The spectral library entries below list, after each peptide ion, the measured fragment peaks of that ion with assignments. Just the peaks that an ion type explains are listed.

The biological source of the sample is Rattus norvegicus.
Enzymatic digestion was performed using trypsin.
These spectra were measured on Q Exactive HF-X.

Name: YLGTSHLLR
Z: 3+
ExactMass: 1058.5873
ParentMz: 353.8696
peakList:
  - MZ: 225.100
    i: 254
    assignment: "int. SH"
  - MZ: 249.160
    i: 687
    assignment: "a2"
  - MZ: 251.150
    i: 121
    assignment: "int. HL"
  - MZ: 269.680
    i: 714
    assignment: "y4²⁺"
  - MZ: 271.180
    i: 50
    assignment: "y2-NH3"
  - MZ: 277.150
    i: 51
    assignment: "b2"
  - MZ: 288.200
    i: 461
    assignment: "y2"
  - MZ: 304.190
    i: 185
    assignment: "y5-H2O²⁺"
  - MZ: 313.190
    i: 530
    assignment: "y5²⁺"
  - MZ: 363.720
    i: 182
    assignment: "y6²⁺"
  - MZ: 383.170
    i: 83
    assignment: "int. GTSH"
  - MZ: 383.220
    i: 283
    assignment: "y7-H2O²⁺"
  - MZ: 392.230
    i: 593
    assignment: "y7²⁺"
  - MZ: 401.290
    i: 999
    assignment: "y3"
  - MZ: 439.760
    i: 63
    assignment: "y8-H2O²⁺"
  - MZ: 448.770
    i: 132
    assignment: "y8²⁺"
  - MZ: 538.340
    i: 615
    assignment: "y4"
  - MZ: 625.380
    i: 725
    assignment: "y5"
  - MZ: 726.420
    i: 149
    assignment: "y6"
  - MZ: 765.440
    i: 59
    assignment: "y7-H2O"
  - MZ: 783.450
    i: 298
    assignment: "y7"
Assignment confidence: confident

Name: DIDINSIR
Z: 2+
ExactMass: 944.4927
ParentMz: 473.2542
peakList:
  - MZ: 201.120
    i: 999
    assignment: "a2"
  - MZ: 229.120
    i: 153
    assignment: "b2"
  - MZ: 271.180
    i: 27
    assignment: "y2-NH3"
  - MZ: 288.200
    i: 22
    assignment: "y2"
  - MZ: 343.160
    i: 24
    assignment: "int. DIN"
  - MZ: 344.140
    i: 90
    assignment: "b3"
  - MZ: 358.210
    i: 28
    assignment: "y3-NH3"
  - MZ: 375.240
    i: 36
    assignment: "y3"
  - MZ: 489.280
    i: 177
    assignment: "y4"
  - MZ: 602.360
    i: 254
    assignment: "y5"
  - MZ: 699.380
    i: 14
    assignment: "y6-H2O"
  - MZ: 700.370
    i: 32
    assignment: "y6-NH3"
  - MZ: 717.390
    i: 646
    assignment: "y6"
Assignment confidence: confident